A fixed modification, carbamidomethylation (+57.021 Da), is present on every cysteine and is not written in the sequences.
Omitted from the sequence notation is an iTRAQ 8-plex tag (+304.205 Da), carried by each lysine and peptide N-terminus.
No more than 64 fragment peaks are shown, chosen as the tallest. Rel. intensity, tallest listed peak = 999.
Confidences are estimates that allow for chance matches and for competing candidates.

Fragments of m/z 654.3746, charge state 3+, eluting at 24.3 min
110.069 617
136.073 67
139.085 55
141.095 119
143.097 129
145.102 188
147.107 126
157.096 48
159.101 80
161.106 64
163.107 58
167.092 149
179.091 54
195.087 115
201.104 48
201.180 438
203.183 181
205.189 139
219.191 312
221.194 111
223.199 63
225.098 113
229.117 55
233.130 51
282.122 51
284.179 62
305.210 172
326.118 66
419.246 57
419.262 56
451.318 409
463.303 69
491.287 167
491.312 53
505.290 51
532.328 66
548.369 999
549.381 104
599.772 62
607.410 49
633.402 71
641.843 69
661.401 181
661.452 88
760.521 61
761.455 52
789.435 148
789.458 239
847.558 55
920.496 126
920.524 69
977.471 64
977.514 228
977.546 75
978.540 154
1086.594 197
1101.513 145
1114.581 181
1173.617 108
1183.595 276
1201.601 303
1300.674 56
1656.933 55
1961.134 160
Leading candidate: WGLQMGHSVLPK - very high
Chemical formula: C76[13C]14H145N23[15N]2O21S | Monoisotopic mass: 1960.1178 Da | Intensity explained: 54% | Bond coverage: 10 of 11 | Precursor neutral mass: 1960.102 Da
Labelled peaks: 110.069 (imm H), 167.092 (internal-GH-CO), 195.087 (internal-GH), 225.098 (internal-HS), 305.210 (tag ion), 451.318 (y1), 463.303 (a1), 491.287 (b1), 548.369 (y2), 633.402 (a3), 641.843 (b9-H2O^2), 661.401 (b3), 661.452 (y3), 760.521 (y4), 761.455 (a4), 789.458 (b4), 847.558 (y5), 920.496 (b5), 977.514 (b6), 1114.581 (b7), 1173.617 (a8), 1183.595 (b8-H2O), 1201.601 (b8), 1300.674 (b9)

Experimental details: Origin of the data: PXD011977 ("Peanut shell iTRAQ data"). The biological material was derived from Arachis hypogaea. Experimental condition: run type: fraction series; material: shell; extract: high-pH reversed-phase peptide fraction; itraq channels: mixed treatment conditions. Digested with trypsin. Spectra from TripleTOF 5600.